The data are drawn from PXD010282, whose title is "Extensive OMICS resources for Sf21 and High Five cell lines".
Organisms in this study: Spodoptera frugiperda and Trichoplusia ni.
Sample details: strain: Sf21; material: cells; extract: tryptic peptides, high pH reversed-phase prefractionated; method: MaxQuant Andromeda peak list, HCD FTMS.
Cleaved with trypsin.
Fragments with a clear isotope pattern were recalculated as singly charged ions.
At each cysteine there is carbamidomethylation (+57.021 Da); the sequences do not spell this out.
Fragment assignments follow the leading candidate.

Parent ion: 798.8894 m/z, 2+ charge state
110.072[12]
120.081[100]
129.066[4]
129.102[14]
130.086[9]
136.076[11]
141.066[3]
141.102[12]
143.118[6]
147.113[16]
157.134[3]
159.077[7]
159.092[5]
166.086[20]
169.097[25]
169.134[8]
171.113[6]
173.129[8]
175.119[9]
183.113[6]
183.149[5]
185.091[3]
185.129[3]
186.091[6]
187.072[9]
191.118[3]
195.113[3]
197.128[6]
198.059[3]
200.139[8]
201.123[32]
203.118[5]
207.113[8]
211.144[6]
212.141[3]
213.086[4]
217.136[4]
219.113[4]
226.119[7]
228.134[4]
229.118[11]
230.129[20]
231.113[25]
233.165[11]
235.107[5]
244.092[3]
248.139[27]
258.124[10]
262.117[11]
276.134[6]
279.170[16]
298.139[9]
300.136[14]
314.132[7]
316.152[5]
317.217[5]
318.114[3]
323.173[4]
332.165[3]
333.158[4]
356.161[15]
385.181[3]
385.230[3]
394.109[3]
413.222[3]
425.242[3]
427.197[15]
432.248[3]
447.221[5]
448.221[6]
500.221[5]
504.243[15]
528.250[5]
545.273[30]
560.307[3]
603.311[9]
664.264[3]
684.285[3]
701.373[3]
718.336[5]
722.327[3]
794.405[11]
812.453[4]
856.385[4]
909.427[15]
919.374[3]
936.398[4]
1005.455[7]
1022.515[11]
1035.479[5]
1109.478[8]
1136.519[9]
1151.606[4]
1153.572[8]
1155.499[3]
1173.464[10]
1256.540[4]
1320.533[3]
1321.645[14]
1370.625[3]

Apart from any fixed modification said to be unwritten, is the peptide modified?
No modifications to list.

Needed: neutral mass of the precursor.
By the relation M = (m/z − 1.00728) × 2, M is 1595.764 Da.

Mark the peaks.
[(120.081, "F immonium"), (129.102, "y_1-H2O"), (130.086, "y_1-NH3"), (147.113, "y_1"), (248.139, "a_2"), (258.124, "b_2-H2O"), (276.134, "b_2"), (298.139, "int(IDS-H2O)"), (300.136, "int(PAM)"), (316.152, "int(IDS)"), (317.217, "y_3"), (356.161, "b_3-NH3"), (413.222, "int(PAMI)"), (427.197, "b_4-NH3"), (432.248, "y_4"), (528.250, "int(PAMID)"), (560.307, "y_5"), (794.405, "y_7"), (909.427, "y_8"), (1022.515, "y_9"), (1136.519, "y_10-NH3"), (1153.572, "y_10"), (1321.645, "y_12")]

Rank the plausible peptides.
QFPAMIDSFQDAVK [secure]

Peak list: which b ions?
b2.

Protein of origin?
Brefeldin A-inhibited guanine nucleotide-exchange protein 1 isoform X1 (LOC118272918, A0A2H1V359, Spodoptera frugiperda), residues 1220 to 1233 (shared; other genes: 2).